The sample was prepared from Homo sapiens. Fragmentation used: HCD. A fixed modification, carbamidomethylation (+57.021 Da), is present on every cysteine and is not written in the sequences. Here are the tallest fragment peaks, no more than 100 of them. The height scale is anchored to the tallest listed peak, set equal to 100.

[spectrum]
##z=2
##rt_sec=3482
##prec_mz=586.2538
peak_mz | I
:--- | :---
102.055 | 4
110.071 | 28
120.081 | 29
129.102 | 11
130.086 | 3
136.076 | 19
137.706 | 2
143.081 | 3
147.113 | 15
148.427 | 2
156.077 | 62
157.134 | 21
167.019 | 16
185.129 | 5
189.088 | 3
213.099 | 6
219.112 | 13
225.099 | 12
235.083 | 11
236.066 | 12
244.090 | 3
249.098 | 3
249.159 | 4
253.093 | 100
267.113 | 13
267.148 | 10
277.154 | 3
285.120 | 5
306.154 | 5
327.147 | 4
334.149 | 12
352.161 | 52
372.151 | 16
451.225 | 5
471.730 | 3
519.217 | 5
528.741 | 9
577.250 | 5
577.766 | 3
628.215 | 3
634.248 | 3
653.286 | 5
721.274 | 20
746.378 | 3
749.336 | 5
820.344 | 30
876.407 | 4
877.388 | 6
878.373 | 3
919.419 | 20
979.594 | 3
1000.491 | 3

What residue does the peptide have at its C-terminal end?
That is histidine (H).

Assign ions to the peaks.
156.077 y1, 285.120 y2, 372.151 y3, 519.217 y4, 634.248 y5, 721.274 y6, 820.344 y7, 919.419 y8, 528.741 y9^2, 253.093 b2, 352.161 b3, 451.225 b4, 653.286 b6, 327.147 b6^2, 267.113 y2-18, 235.083 b2-18, 334.149 b3-18, 225.099 a2, 577.250 precursor-18^2, 102.055 imm. E, 110.071 imm. H, 120.081 imm. F

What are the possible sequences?
DHVVSDFSEH, 0.99

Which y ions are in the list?
y1, y2, y3, y4, y5, y6, y7, y8 and y9.

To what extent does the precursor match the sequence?
With a calculated m/z of 586.2544, the error comes to -1.0 ppm.